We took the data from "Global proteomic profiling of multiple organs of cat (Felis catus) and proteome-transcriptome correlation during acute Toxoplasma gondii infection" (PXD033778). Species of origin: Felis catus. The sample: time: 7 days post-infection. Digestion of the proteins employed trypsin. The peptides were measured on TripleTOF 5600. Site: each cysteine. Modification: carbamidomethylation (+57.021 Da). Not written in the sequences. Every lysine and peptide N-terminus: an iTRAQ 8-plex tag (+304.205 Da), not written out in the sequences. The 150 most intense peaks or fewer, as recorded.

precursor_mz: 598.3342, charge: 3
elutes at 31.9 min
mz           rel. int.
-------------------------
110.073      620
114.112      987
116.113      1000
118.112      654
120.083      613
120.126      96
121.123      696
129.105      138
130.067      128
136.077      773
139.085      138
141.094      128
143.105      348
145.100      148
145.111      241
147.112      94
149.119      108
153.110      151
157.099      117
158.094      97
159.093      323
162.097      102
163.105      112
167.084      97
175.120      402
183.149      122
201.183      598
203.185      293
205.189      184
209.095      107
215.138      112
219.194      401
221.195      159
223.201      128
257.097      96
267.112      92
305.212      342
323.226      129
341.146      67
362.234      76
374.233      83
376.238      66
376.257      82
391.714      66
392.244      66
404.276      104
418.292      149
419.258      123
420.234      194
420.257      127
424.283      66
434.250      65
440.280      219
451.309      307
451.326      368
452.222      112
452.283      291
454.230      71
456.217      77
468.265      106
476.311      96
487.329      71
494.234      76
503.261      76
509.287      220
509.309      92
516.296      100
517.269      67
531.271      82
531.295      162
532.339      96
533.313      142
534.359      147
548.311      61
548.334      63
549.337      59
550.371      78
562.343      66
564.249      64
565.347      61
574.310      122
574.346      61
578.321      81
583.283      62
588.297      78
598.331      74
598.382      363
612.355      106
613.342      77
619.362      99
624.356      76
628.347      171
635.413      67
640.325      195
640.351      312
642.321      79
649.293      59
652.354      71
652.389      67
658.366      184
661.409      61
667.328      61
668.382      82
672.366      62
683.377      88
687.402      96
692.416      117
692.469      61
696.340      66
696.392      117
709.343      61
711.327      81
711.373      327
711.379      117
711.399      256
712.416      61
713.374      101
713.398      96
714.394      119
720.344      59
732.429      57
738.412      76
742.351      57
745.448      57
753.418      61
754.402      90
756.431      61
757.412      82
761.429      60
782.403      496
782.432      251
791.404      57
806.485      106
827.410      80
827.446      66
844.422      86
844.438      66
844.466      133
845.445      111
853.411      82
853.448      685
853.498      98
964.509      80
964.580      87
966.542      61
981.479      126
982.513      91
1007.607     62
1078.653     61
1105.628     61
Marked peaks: y1+ (451.326); y4+ (756.431); y5+ (827.446); b1+ (452.283); b2+ (509.309); b3+ (640.351); b4+ (711.379); b5+ (782.403); b6+ (853.448); b7+ (966.542); y2-CH4SO+ (534.359); y4-H2O+ (738.412); a1+ (424.283); a3+ (612.355); intact tag (305.212); reporter ion (114.112); reporter ion (116.113); reporter ion (118.112); reporter ion (121.123)
Ranked matches:
* FGMAAALAGTM[Oxidation]K [98%]
Error: -1.6 ppm | Share of listed intensity explained: 28% | Bond coverage: 9 of 11 | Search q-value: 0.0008 | Source protein: Very long-chain specific acyl-CoA dehydrogenase, mitochondrial (ACADVL, A0ABI7XNW4) | Order taken from the database: G9-M11